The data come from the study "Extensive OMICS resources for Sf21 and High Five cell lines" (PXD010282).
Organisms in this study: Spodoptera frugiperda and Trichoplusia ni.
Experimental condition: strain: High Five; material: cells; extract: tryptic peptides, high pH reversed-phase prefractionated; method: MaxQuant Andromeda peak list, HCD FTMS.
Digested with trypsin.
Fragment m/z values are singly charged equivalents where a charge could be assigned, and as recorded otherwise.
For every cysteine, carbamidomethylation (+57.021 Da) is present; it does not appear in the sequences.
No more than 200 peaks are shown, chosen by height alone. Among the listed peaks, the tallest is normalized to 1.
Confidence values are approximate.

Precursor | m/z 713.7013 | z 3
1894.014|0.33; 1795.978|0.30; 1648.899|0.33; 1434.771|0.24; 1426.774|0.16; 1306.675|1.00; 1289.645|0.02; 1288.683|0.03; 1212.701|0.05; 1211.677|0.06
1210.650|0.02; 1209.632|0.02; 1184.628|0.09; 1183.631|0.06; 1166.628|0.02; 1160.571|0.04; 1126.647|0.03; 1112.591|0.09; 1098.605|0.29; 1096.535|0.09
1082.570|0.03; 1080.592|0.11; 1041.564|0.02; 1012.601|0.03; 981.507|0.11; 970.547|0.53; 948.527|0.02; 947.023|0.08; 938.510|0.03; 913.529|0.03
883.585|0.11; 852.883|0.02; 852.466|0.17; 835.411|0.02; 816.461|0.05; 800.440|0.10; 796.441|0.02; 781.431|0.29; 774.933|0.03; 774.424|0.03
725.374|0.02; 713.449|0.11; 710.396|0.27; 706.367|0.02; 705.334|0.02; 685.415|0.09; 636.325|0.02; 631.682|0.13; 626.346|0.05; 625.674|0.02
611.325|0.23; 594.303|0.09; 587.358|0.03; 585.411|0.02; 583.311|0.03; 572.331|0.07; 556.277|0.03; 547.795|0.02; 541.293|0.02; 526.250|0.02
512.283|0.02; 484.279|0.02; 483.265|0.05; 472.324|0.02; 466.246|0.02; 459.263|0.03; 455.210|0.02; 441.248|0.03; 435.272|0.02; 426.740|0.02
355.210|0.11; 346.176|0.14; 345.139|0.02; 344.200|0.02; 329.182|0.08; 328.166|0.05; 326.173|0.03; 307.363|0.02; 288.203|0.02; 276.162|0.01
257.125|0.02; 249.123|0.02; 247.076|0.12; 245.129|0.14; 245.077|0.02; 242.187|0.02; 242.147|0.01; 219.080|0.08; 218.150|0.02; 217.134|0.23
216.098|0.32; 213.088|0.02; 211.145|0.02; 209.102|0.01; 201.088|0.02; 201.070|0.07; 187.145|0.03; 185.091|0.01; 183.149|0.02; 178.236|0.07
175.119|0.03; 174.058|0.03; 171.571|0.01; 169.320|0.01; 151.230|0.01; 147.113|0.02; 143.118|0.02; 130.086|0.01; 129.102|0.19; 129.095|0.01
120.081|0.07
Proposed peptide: MDPFTIKPLDEAAVQQHAK
P(correct): 0.99
Modified residues: none
Formula: C95H151N25O29S
Theoretical neutral mass: 2138.0830 Da
Error: -0.4 ppm
Share of listed intensity explained: 57%
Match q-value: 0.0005
Termini: one end was not made by the enzyme
Explained peaks: 120.081 F immonium, 129.102 y1-H2O+, 130.086 y1-NH3+, 147.113 y1+, 183.149 int. PL-CO, 185.091 int. DP-CO, 201.088 int. EA, 209.102 int. HA, 211.145 int. PL, 213.088 int. DP, 217.134 int. PF-CO, 218.150 y2+, 219.080 a2+, 242.187 int. IK, 245.077 int. DE, 245.129 int. PF, 247.076 b2+, 249.123 int. FT, 257.125 int. QQ, 326.173 int. PLD, 328.166 int. PFT-H2O, 346.176 int. PFT, 355.210 y3+, 426.740 y8++, 455.210 int. PLDE, 459.263 int. PFTI, 466.246 y4-NH3+, 483.265 y4+, 526.250 int. PLDEA, 587.358 int. PFTIK, 594.303 y5-NH3+, 611.325 y5+, 631.682 y17+++, 705.334 b6+, 710.396 y6+, 774.424 y14++, 781.431 y7+, 852.466 y8+, 938.510 y17-NH3++, 947.023 y17++, 981.507 y9+, 1096.535 y10+, 1209.632 y11+, 1288.683 y12-H2O+, 1289.645 y12-NH3+, 1306.675 y12+, 1434.771 y13+, 1648.899 y15+, 1795.978 y16+